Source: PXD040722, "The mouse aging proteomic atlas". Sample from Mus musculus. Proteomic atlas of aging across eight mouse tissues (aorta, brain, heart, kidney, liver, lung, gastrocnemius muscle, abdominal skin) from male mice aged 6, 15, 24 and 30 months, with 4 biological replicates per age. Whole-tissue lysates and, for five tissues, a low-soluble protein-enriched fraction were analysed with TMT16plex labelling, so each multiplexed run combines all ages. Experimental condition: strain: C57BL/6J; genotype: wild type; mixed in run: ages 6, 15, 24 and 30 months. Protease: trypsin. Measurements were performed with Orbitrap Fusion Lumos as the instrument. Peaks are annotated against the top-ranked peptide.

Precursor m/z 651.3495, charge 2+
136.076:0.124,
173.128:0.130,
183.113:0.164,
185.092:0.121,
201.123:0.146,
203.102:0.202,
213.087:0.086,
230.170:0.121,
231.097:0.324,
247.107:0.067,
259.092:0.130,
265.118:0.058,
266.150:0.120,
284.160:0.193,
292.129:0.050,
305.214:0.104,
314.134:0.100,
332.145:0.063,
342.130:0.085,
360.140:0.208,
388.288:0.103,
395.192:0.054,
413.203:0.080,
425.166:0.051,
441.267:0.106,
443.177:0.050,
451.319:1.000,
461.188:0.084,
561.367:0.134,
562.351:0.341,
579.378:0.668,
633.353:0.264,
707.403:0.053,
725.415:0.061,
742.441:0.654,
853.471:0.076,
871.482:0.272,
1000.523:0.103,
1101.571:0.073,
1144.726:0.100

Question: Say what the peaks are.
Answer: 451.319 -> y1 +K[+304.2071] | 579.378 -> y2 +Q | 742.441 -> y3 +Y | 871.482 -> y4 +E | 1000.523 -> y5 +E | 1101.571 -> y6 +T | 201.123 -> b2 +VT | 561.367 -> y2-H2O | 562.351 -> y2-NH3 | 725.415 -> y3-NH3 | 853.471 -> y4-H2O | 183.113 -> b2-H2O | 284.160 -> b3-H2O | 413.203 -> b4-H2O | 173.128 -> a2 | 185.092 -> internal-TT-H2O | 203.102 -> internal-TT | 213.087 -> internal-TE-H2O | 231.097 -> internal-TE | 259.092 -> internal-EE | 292.129 -> internal-YQ | 314.134 -> internal-TTE-H2O | 332.145 -> internal-TTE | 342.130 -> internal-TEE-H2O | 360.140 -> internal-TEE | 461.188 -> internal-TTEE | 136.076 -> immonium Y | 305.214 -> intact tag

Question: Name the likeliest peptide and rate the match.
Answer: VTTEEYQK[+304.2071] [very high, 99%]

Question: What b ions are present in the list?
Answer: b2.